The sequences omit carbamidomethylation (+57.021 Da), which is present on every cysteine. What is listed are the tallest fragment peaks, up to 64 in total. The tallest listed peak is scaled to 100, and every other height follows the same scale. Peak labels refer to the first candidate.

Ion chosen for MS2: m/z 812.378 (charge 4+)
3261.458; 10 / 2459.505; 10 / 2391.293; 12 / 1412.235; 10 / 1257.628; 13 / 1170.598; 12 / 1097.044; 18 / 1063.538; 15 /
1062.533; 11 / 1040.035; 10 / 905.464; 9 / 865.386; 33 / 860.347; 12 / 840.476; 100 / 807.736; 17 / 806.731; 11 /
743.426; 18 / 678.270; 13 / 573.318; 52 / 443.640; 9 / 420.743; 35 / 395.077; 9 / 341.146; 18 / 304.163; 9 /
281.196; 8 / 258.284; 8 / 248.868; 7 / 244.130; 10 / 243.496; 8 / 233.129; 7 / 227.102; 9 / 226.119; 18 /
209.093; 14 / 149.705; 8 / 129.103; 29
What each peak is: y5 (573.318); y7 +GI (743.426); y8 +P (840.476); y8++ (420.743); y11 +SNE (1170.598); y12 +S (1257.628); b3 +DPQ (341.146); b7 (860.347); b15++ (865.386); internal-EP-H2O (209.093); internal-PQ (226.119); internal-EP (227.102)
Shortlist: {"DPQQEDFLQGRM[+15.9949]PGNPYSSNEPGIGPLMR": "90%"}
Elemental formula: C138H212N40O47S2 | Monoisotopic mass: 3245.4870 Da | Bond coverage: 8 of 28 | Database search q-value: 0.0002 | Precursor neutral mass: 3245.483 Da

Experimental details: Digestion: Asp-N. Data were collected with HCD fragmentation on Orbitrap Exploris 480.